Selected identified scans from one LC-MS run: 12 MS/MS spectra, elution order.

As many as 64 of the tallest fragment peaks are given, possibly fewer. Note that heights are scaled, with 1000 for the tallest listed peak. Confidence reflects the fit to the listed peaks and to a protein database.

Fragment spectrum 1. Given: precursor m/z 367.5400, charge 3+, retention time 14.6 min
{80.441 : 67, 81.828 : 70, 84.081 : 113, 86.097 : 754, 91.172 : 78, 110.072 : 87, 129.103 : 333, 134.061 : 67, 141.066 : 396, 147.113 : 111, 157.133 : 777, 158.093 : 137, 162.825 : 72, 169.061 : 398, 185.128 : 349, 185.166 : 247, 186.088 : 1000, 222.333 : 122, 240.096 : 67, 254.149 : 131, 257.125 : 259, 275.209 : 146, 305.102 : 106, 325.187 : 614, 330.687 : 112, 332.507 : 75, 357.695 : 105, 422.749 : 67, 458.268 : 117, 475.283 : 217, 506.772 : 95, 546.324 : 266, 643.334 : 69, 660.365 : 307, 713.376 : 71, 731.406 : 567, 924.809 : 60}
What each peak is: 147.113 [y1] | 275.209 [y2] | 475.283 [y4] | 546.324 [y5] | 660.365 [y6] | 330.687 [y6 2+] | 731.406 [y7] | 422.749 [y8 2+] | 458.268 [y9 2+] | 186.088 [b2] | 257.125 [b3] | 129.103 [y1-H2O] | 643.334 [y6-NH3] | 357.695 [y7-NH3 2+] | 506.772 [y10-NH3 2+] | 169.061 [b2-NH3] | 240.096 [b3-NH3] | 158.093 [a2] | 157.133 [int. AI-CO] | 185.128 [int. AI] | 84.081 [immonium K-NH3] | 86.097 [immonium L/I]
Peptide: ANAIANAAEKK - 99%
Elemental formula: C46H81N15O16
Precursor mass error: -0.4 ppm
Matched intensity: 74%
Organism: Psylliodes chrysocephalus
Residues the ladder does not order: A1-N2, A8-E9

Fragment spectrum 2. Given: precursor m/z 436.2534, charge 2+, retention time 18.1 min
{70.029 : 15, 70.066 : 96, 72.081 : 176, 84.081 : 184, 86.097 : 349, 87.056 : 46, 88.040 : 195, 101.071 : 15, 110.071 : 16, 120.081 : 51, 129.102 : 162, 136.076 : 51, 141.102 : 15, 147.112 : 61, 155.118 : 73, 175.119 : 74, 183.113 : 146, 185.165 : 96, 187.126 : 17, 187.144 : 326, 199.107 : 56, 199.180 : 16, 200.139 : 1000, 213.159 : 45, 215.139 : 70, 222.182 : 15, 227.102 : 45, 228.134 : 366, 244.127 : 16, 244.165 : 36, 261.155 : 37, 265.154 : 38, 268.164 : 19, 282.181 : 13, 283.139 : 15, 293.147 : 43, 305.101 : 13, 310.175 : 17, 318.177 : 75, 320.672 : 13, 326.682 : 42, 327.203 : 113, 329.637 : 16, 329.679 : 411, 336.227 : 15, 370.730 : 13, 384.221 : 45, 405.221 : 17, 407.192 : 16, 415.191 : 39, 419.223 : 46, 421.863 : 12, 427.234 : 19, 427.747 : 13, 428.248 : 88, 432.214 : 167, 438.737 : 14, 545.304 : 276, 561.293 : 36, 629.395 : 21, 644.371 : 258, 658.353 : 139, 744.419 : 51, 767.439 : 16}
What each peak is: 147.112 [y1] | 261.155 [y2] | 318.177 [y3] | 545.304 [y5] | 644.371 [y6] | 228.134 [b2] | 327.203 [b3] | 129.102 [y1-H2O] | 244.127 [y2-NH3] | 415.191 [y4-NH3] | 310.175 [b3-NH3] | 87.056 [a1] | 200.139 [a2] | 185.165 [int. LV-CO] | 213.159 [int. LV] | 384.221 [int. VING] | 72.081 [immonium V] | 84.081 [immonium K-NH3] | 86.097 [immonium L/I]
Peptide: NLVINGNK - 99%
Elemental formula: C37H66N12O12
Precursor mass error: -0.1 ppm
Matched intensity: 56%
Organism: Psylliodes chrysocephalus
Residues the ladder does not order: N1-L2, I4-N5

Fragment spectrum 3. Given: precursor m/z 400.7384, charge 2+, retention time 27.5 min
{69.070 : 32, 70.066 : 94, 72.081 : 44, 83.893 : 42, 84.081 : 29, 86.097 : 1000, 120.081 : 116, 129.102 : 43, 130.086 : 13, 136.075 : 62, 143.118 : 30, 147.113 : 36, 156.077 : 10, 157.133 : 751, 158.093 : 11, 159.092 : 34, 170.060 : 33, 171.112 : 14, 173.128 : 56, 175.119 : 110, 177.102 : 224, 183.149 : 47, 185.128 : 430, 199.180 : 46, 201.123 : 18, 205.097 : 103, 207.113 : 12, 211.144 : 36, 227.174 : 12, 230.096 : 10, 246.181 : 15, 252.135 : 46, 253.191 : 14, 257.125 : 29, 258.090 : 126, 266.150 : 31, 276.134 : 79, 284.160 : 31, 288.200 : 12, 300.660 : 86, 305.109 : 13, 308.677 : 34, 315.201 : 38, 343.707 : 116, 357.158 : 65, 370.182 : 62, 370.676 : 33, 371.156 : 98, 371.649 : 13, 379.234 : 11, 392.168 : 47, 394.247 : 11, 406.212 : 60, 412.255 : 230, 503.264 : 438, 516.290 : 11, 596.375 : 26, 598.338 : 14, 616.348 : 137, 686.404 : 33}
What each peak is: 147.113 [y1] | 246.181 [y2] | 406.212 [y3] | 503.264 [y4] | 252.135 [y4 2+] | 616.348 [y5] | 308.677 [y5 2+] | 185.128 [b2] | 129.102 [y1-H2O] | 130.086 [y1-NH3] | 157.133 [a2] | 183.149 [int. IP-CO] | 199.180 [int. II-CO] | 211.144 [int. IP] | 227.174 [int. II] | 230.096 [int. PC[+57.0215]-CO] | 258.090 [int. PC[+57.0215]] | 357.158 [int. PC[+57.0215]V] | 70.066 [immonium P] | 72.081 [immonium V] | 84.081 [immonium K-NH3] | 86.097 [immonium L/I]
Peptide: AIIPC[+57.0215]VK - 98%
Elemental formula: C36H65N9O9S
Precursor mass error: -0.4 ppm
Matched intensity: 64%
Organism: Psylliodes chrysocephalus
Residues the ladder does not order: A1-I2

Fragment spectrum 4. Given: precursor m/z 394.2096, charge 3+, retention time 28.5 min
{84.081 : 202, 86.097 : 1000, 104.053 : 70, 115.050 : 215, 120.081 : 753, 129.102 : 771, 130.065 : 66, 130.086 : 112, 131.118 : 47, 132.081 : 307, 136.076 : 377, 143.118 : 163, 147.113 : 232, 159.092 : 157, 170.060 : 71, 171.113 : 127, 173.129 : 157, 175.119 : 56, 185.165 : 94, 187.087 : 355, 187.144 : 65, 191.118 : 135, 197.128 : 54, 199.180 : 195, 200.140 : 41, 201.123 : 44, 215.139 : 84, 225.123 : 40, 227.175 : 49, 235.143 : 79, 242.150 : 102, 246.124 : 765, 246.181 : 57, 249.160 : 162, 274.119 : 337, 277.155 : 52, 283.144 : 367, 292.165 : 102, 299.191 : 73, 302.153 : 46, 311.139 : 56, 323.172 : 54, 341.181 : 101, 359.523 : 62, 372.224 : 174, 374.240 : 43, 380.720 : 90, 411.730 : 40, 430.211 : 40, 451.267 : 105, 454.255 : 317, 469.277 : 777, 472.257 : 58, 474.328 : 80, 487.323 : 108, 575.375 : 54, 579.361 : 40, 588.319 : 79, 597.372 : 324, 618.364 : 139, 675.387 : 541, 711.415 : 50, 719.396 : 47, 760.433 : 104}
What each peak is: 147.113 [y1] | 372.224 [y4] | 469.277 [y5] | 235.143 [y5 2+] | 597.372 [y6] | 299.191 [y6 2+] | 760.433 [y7] | 380.720 [y7 2+] | 454.255 [y8 2+] | 274.119 [b2] | 129.102 [y1-H2O] | 130.086 [y1-NH3] | 200.140 [y2-H2O] | 201.123 [y2-NH3] | 246.124 [a2] | 283.144 [int. FY-CO] | 292.165 [int. YK] | 311.139 [int. FY] | 323.172 [int. PPGA] | 84.081 [immonium K-NH3] | 120.081 [immonium F] | 136.076 [immonium Y] | 159.092 [immonium W]
Peptide: SWFYKPPGAK - 99%
Elemental formula: C59H81N13O13
Precursor mass error: -0.6 ppm
Matched intensity: 54%
Organism: Psylliodes chrysocephalus
Residues the ladder does not order: S1-W2, P7-A9
Probably co-isolated: LGMLQVK (2+, m/z 394.74): 171.113 [b2] | 246.181 [y2] | 302.153 [b3] | 374.240 [y3] | 487.323 [y4] | 618.364 [y5] | 675.387 [y6]

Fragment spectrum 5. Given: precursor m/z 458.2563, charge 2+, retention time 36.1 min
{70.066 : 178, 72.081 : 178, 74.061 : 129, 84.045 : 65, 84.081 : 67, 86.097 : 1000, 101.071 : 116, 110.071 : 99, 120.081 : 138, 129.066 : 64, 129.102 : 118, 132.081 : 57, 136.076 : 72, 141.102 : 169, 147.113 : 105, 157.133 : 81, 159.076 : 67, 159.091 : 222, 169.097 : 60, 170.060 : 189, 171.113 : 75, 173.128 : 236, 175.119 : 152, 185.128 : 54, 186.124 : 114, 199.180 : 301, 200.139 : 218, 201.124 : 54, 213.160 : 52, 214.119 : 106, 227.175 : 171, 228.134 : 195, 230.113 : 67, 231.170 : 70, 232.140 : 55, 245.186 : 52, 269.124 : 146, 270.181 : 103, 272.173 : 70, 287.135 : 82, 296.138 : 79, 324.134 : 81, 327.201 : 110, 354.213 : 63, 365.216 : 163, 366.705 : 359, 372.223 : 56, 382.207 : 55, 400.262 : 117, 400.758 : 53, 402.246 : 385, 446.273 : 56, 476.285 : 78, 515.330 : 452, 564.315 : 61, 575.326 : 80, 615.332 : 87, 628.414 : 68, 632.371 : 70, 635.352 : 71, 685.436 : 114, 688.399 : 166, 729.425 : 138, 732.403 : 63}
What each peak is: 175.119 [y1] | 476.285 [y4] | 632.371 [y6] | 729.425 [y7] | 365.216 [y7 2+] | 70.066 [immonium P] | 72.081 [immonium V] | 74.061 [immonium T] | 86.097 [immonium L/I] | 159.091 [immonium W]
Peptide: WPGVTSLR - 95%
Elemental formula: C42H66N12O11
Precursor mass error: +0.7 ppm
Matched intensity: 27%
Organism: Psylliodes chrysocephalus
Residues the ladder does not order: G3-V4, T5-L7
Probably co-isolated: GATGILGLGR (2+, m/z 457.77): 129.066 [b2] | 230.113 [b3] | 232.140 [y2] | 287.135 [b4] | 402.246 [y4] | 515.330 [y5] | 628.414 [y6] | 685.436 [y7]

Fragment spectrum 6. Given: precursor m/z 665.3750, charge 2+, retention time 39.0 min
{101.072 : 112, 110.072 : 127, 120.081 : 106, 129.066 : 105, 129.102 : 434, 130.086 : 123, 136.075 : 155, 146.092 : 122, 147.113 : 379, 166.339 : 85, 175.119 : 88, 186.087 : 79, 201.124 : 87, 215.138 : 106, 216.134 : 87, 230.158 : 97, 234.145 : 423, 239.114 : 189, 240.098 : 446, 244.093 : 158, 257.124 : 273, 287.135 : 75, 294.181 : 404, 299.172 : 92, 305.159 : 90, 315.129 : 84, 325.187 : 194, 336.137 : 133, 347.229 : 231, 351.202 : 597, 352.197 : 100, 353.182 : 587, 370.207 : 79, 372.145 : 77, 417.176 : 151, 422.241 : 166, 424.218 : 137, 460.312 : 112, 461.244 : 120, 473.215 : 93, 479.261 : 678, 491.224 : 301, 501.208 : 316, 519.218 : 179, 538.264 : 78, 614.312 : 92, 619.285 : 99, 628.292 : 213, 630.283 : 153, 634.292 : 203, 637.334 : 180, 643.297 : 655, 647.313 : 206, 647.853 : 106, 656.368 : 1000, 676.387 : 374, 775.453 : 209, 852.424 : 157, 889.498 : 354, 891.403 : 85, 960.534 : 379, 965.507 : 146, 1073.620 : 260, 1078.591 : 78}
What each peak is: 147.113 [y1] | 234.145 [y2] | 347.229 [y3] | 460.312 [y4] | 676.387 [y6] | 775.453 [y7] | 889.498 [y8] | 960.534 [y9] | 1073.620 [y10] | 257.124 [b2] | 370.207 [b3] | 129.102 [y1-H2O] | 130.086 [y1-NH3] | 216.134 [y2-H2O] | 239.114 [b2-H2O] | 240.098 [b2-NH3] | 352.197 [b3-H2O] | 353.182 [b3-NH3] | 424.218 [b4-NH3] | 538.264 [b5-NH3] | 637.334 [b6-NH3] | 852.424 [b8-H2O] | 965.507 [b9-H2O] | 1078.591 [b10-H2O] | 101.072 [a1] | 656.368 [precursor-H2O 2+] | 186.087 [int. AN] | 201.124 [int. IS] | 299.172 [int. LAN]
Peptide: QQLANVSEIISK - 99%
Elemental formula: C57H100N16O20
Precursor mass error: +4.1 ppm
Matched intensity: 52%
Organism: Psylliodes chrysocephalus
Residues the ladder does not order: S7-E8

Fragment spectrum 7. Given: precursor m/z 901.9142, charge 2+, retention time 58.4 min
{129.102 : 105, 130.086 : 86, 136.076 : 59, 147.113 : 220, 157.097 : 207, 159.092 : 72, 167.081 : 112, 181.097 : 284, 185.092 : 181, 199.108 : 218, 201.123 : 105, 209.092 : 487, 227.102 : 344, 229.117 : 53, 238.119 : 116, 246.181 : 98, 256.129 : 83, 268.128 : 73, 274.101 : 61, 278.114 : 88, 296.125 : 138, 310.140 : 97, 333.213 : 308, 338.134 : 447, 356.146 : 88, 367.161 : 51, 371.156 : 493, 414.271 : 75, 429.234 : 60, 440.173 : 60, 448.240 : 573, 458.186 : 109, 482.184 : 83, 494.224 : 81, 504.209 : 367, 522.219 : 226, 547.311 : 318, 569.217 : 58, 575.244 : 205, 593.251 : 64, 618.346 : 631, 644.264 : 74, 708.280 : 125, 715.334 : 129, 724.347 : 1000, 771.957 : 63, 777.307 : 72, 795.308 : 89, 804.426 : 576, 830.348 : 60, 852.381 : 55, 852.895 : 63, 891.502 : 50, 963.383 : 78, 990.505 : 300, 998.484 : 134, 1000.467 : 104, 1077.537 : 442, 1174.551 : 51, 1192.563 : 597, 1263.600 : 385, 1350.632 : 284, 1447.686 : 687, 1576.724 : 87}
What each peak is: 147.113 [y1] | 246.181 [y2] | 333.213 [y3] | 448.240 [y4] | 547.311 [y5] | 618.346 [y6] | 804.426 [y7] | 990.505 [y8] | 1077.537 [y9] | 1192.563 [y10] | 1263.600 [y11] | 1350.632 [y12] | 1447.686 [y13] | 724.347 [y13 2+] | 1576.724 [y14] | 227.102 [b2] | 356.146 [b3] | 129.102 [y1-H2O] | 130.086 [y1-NH3] | 1174.551 [y10-H2O] | 715.334 [y13-H2O 2+] | 209.092 [b2-H2O] | 338.134 [b3-H2O] | 522.219 [b5-H2O] | 593.251 [b6-H2O] | 708.280 [b7-H2O] | 795.308 [b8-H2O] | 199.108 [a2] | 157.097 [int. PS-CO] | 167.081 [int. PS-H2O] | 185.092 [int. PS] | 238.119 [int. PSA-H2O] | 256.129 [int. PSA] | 371.156 [int. PSAD] | 458.186 [int. PSADS] | 644.264 [int. PSADSW] | 159.092 [immonium W]
Peptide: EPEPSADSWWAVDSVK - 99%
Elemental formula: C81H115N19O28
Precursor mass error: -1.1 ppm
Matched intensity: 80%
Organism: Psylliodes chrysocephalus
Residues the ladder does not order: E1-P2

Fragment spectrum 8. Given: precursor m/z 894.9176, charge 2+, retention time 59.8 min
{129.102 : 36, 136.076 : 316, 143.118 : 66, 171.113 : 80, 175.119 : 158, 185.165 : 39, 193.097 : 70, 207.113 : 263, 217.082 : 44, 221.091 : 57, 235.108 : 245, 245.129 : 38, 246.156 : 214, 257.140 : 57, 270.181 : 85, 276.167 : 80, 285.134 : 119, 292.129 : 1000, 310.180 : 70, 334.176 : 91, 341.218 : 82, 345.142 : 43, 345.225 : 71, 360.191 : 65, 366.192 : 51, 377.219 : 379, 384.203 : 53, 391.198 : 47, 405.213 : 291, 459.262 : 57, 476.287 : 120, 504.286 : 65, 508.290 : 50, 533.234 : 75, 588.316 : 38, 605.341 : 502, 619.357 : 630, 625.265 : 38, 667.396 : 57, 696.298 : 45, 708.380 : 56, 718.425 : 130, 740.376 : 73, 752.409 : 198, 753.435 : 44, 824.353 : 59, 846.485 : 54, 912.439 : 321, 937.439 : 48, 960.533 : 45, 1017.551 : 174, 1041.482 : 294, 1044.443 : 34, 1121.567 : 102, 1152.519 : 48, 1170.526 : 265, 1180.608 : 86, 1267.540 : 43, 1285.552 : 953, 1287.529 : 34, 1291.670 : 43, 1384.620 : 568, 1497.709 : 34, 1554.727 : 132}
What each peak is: 175.119 [y1] | 246.156 [y2] | 345.225 [y3] | 508.290 [y4] | 605.341 [y5] | 752.409 [y6] | 912.439 [y7] | 1041.482 [y8] | 1170.526 [y9] | 1285.552 [y10] | 1384.620 [y11] | 1497.709 [y12] | 1554.727 [y13] | 235.108 [b2] | 292.129 [b3] | 405.213 [b4] | 504.286 [b5] | 588.316 [y5-NH3] | 1152.519 [y9-H2O] | 1267.540 [y10-H2O] | 207.113 [a2] | 377.219 [a4] | 476.287 [a5] | 143.118 [int. GL-CO] | 171.113 [int. GL] | 193.097 [int. YG-CO] | 221.091 [int. YG] | 245.129 [int. FP] | 270.181 [int. GLV] | 334.176 [int. YGL] | 360.191 [int. PYV] | 136.076 [immonium Y]
Peptide: AYGLVDEEC[+57.0215]FPYVAR - 99%
Elemental formula: C81H117N19O25S
Precursor mass error: +1.0 ppm
Matched intensity: 73%
Organism: Psylliodes chrysocephalus
Residues the ladder does not order: A1-Y2

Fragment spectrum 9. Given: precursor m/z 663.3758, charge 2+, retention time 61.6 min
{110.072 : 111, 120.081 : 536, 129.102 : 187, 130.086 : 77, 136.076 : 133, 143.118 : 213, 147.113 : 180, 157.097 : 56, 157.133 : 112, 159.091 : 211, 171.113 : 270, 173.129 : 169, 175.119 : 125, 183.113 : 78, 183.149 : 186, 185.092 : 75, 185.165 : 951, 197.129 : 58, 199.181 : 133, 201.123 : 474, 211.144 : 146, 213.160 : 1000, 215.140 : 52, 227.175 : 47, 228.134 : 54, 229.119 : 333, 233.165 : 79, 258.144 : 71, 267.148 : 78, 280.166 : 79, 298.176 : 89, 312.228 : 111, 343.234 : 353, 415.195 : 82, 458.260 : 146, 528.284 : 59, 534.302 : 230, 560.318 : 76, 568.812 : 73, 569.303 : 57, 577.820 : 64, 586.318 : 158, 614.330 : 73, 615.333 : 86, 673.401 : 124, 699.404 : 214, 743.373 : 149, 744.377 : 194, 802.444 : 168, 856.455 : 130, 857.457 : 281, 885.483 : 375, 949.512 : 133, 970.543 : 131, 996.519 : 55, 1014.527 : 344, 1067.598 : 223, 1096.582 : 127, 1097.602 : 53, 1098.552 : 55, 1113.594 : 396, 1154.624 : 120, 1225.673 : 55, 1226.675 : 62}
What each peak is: 147.113 [y1] | 343.234 [y3] | 458.260 [y4] | 586.318 [y5] | 699.404 [y6] | 885.483 [y7] | 1014.527 [y8] | 1113.594 [y9] | 1226.675 [y10] | 213.160 [b2] | 312.228 [b3] | 129.102 [y1-H2O] | 130.086 [y1-NH3] | 996.519 [y8-H2O] | 185.165 [a2] | 197.129 [int. PV] | 201.123 [int. VE-CO] | 229.119 [int. VE] | 415.195 [int. VEW] | 528.284 [int. LVEW] | 159.091 [immonium W]
Peptide: VLVEWLQDPVK - 99%
Elemental formula: C63H100N14O17
Precursor mass error: -1.5 ppm
Matched intensity: 51%
Organism: Psylliodes chrysocephalus
Residues the ladder does not order: P9-V10

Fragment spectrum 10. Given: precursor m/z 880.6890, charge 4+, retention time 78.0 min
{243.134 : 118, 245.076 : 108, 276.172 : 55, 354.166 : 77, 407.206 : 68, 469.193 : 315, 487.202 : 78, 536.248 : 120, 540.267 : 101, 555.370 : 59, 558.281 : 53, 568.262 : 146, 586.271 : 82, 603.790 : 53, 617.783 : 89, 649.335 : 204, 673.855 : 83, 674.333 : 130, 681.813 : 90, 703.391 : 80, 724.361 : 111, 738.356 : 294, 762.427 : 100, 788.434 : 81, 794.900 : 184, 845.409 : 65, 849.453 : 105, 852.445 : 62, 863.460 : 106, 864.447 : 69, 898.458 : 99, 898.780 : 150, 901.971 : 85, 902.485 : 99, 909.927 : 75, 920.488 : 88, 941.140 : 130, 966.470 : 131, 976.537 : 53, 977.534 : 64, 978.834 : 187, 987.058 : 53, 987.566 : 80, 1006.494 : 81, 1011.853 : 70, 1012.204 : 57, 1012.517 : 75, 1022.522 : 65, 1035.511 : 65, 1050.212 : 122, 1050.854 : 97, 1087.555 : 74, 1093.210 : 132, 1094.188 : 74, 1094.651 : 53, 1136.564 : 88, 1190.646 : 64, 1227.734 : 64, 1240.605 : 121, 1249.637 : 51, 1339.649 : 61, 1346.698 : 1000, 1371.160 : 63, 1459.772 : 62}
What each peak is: 407.206 [y3] | 536.248 [y4] | 649.335 [y5] | 762.427 [y6] | 849.453 [y7] | 920.488 [y8] | 1035.511 [y9] | 1136.564 [y10] | 1249.637 [y11] | 1346.698 [y12] | 673.855 [y12 2+] | 1459.772 [y13] | 1240.605 [y22 2+] | 898.458 [y24 3+] | 941.140 [y25 3+] | 978.834 [y26 3+] | 1011.853 [y27 3+] | 1050.212 [y28 3+] | 1093.210 [y29 3+] | 243.134 [b2] | 487.202 [b4] | 586.271 [b5] | 902.485 [y8-H2O] | 354.166 [b3-H2O] | 469.193 [b4-H2O] | 568.262 [b5-H2O] | 1022.522 [b9-H2O] | 1371.160 [b25-NH3 2+] | 558.281 [a5] | 245.076 [int. ED]
Peptide: ELEDVLQGRPPSMEDLNHLPLTDASILETMR - 99%
Elemental formula: C150H247N41O52S2
Precursor mass error: -3.3 ppm
Matched intensity: 58%
Organism: Psylliodes chrysocephalus
Residues the ladder does not order: E1-L2, G8-R9, P10-H18, T29-R31

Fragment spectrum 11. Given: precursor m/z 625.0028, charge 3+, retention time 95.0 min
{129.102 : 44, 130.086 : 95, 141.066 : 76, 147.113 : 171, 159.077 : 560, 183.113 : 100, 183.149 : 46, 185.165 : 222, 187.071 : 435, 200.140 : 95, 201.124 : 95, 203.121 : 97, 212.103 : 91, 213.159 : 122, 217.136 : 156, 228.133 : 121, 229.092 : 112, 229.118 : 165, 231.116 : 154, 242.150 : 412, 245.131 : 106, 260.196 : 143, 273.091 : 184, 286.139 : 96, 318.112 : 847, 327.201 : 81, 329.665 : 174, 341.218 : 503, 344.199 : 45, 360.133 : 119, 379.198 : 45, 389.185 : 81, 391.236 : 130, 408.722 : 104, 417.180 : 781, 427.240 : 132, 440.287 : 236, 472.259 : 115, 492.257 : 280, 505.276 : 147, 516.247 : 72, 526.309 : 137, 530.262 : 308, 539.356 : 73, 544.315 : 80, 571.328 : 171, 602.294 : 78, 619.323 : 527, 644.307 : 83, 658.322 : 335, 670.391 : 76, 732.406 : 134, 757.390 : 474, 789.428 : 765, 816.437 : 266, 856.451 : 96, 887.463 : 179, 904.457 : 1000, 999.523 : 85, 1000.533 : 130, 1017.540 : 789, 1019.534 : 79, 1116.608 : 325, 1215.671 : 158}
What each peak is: 147.113 [y1] | 260.196 [y2] | 391.236 [y3] | 505.276 [y4] | 619.323 [y5] | 732.406 [y6] | 789.428 [y7] | 904.457 [y8] | 1017.540 [y9] | 1116.608 [y10] | 1215.671 [y11] | 187.071 [b2] | 318.112 [b3] | 417.180 [b4] | 530.262 [b5] | 658.322 [b6] | 757.390 [b7] | 856.451 [b8] | 129.102 [y1-H2O] | 130.086 [y1-NH3] | 602.294 [y5-NH3] | 999.523 [y9-H2O] | 159.077 [a2] | 389.185 [a4] | 185.165 [int. VI-CO] | 200.140 [int. QV-CO] | 201.124 [int. LD-CO] | 203.121 [int. MV-CO] | 213.159 [int. VI] | 217.136 [int. ML-CO] | 228.133 [int. QV] | 229.092 [int. NN] | 229.118 [int. LD] | 231.116 [int. MV] | 242.150 [int. IQ] | 245.131 [int. ML] | 286.139 [int. LDG] | 327.201 [int. QVV] | 341.218 [int. VIQ] | 344.199 [int. MVI] | 360.133 [int. NNM] | 440.287 [int. VIQV] | 472.259 [int. MVIQ]
Peptide: DAMVIQVVLDGINNMLK - 99%
Elemental formula: C81H141N21O25S2
Precursor mass error: +0.9 ppm
Matched intensity: 82%
Organism: Psylliodes chrysocephalus
Residues the ladder does not order: D1-A2

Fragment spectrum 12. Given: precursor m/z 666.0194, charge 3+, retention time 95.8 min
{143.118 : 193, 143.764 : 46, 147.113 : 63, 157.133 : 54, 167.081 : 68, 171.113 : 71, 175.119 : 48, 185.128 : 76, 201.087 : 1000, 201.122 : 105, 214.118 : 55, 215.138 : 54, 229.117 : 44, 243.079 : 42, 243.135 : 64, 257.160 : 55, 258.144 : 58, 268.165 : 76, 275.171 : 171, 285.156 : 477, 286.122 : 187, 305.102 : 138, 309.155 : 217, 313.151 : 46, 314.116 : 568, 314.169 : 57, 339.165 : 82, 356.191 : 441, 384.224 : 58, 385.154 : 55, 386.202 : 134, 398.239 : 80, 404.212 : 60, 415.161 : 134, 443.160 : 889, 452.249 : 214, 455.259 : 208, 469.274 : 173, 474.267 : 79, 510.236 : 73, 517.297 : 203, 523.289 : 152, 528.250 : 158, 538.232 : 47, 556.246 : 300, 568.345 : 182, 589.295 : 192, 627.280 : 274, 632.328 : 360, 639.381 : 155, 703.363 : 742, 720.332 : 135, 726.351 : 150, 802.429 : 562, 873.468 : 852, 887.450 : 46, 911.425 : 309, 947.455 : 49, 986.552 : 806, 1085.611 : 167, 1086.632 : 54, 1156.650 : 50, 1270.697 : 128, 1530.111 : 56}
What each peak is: 147.113 [y1] | 275.171 [y2] | 404.212 [y3] | 517.297 [y4] | 632.328 [y5] | 703.363 [y6] | 802.429 [y7] | 873.468 [y8] | 986.552 [y9] | 1085.611 [y10] | 1156.650 [y11] | 1270.697 [y12] | 243.079 [b2] | 314.116 [b3] | 443.160 [b4] | 556.246 [b5] | 627.280 [b6] | 726.351 [b7] | 911.425 [b9] | 257.160 [y2-H2O] | 258.144 [y2-NH3] | 386.202 [y3-H2O] | 538.232 [b5-H2O] | 286.122 [a3] | 415.161 [a4] | 528.250 [a5] | 143.118 [int. AV-CO] | 157.133 [int. IA-CO] | 171.113 [int. AV] | 185.128 [int. IA] | 201.087 [int. AE] | 201.122 [int. DL-CO] | 214.118 [int. VN] | 215.138 [int. EI-CO] | 229.117 [int. DL] | 243.135 [int. EI] | 285.156 [int. AVN] | 314.169 [int. AEI] | 356.191 [int. AVNA] | 384.224 [int. VNAV] | 398.239 [int. IAVN]
Peptide: [-17.0265]-QMAEIAVNAVLAVADLEQK - 99%
Elemental formula: C87H146N22O29S
Precursor mass error: +0.8 ppm
Matched intensity: 80%
Organism: Psylliodes chrysocephalus
Residues the ladder does not order: Q1-M2

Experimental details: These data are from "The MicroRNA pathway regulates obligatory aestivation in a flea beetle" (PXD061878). The origin of the sample is Psylliodes chrysocephalus. Conditions of this sample: material: whole body, adult females (pool of 4). Proteins were subjected to digestion with trypsin. Setup: Q Exactive, HCD.